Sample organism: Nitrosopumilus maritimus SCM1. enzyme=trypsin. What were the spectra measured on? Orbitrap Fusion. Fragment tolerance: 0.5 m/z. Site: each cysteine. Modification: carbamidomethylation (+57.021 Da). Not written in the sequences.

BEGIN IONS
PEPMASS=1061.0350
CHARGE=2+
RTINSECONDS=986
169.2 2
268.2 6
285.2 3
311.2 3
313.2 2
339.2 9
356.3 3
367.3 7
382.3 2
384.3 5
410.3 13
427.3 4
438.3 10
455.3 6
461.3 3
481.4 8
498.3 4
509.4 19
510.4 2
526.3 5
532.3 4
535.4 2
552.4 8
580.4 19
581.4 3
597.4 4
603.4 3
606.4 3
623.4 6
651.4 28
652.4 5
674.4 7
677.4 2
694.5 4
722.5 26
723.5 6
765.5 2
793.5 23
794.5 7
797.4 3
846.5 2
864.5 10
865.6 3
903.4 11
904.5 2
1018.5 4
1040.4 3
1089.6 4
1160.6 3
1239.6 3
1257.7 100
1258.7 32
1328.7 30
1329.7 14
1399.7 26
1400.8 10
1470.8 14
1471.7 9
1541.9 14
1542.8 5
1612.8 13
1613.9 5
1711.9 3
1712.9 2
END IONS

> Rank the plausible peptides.
AAPVAVAAAAAPAADGGDAAAGGEAK, 99%

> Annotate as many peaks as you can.
mz,ion
311.2,a4
339.2,b4
382.3,a5
410.3,b5
461.3,y5
481.4,a6
509.4,b6
510.4,b6 13C
532.3,y6
552.4,a7
580.4,b7
581.4,b7 13C
603.4,y7
623.4,a8
651.4,b8
652.4,b8 13C
674.4,y8
694.5,a9
722.5,b9
723.5,b9 13C
765.5,a10
793.5,b10
794.5,b10 13C
864.5,b11
865.6,b11 13C
903.4,y11
904.5,y11 13C
1018.5,y12
1089.6,y13
1160.6,y14
1239.6,y15-H2O
1257.7,y15
1258.7,y15 13C
1328.7,y16
1329.7,y16 13C
1399.7,y17
1400.8,y17 13C
1470.8,y18
1471.7,y18 13C
1541.9,y19
1542.8,y19 13C
1612.8,y20
1613.9,y20 13C
1711.9,y21
1712.9,y21 13C